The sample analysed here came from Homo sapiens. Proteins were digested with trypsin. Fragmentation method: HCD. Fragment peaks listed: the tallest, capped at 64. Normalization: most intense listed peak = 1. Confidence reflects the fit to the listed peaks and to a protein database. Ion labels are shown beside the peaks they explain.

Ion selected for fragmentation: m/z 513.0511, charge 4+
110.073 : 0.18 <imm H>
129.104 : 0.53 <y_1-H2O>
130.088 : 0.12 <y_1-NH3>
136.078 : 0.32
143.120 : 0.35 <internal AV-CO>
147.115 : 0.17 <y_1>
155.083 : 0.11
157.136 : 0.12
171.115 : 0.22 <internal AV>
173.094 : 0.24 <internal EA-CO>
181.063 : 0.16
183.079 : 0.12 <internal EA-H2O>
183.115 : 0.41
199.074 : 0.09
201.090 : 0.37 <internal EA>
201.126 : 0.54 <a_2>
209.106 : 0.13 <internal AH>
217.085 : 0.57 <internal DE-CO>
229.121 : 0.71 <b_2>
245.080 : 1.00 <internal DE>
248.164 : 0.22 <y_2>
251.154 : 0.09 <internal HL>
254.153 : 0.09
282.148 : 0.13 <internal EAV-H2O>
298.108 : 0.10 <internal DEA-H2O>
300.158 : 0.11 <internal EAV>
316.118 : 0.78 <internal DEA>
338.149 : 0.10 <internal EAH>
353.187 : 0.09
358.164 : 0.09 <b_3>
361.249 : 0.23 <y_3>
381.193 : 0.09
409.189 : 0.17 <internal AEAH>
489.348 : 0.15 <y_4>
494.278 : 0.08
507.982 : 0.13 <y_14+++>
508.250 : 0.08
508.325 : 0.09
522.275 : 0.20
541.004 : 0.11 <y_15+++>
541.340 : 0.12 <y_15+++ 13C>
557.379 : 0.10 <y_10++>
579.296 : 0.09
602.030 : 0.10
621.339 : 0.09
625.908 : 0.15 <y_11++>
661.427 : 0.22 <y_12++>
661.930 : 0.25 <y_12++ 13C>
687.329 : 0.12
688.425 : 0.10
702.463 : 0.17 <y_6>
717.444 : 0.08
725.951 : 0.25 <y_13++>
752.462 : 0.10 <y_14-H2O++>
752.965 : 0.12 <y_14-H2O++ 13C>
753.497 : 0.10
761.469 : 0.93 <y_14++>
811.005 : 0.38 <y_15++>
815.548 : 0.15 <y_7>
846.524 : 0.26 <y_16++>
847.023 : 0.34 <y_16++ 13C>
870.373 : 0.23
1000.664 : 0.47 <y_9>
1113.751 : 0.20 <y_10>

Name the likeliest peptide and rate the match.
LDEAVAEAHLGKLNVKLTK, 99%

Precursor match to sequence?
We calculate m/z 513.0480, so the error is +6.0 ppm.

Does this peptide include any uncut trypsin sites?
2; cleavage was missed after K12 and K16.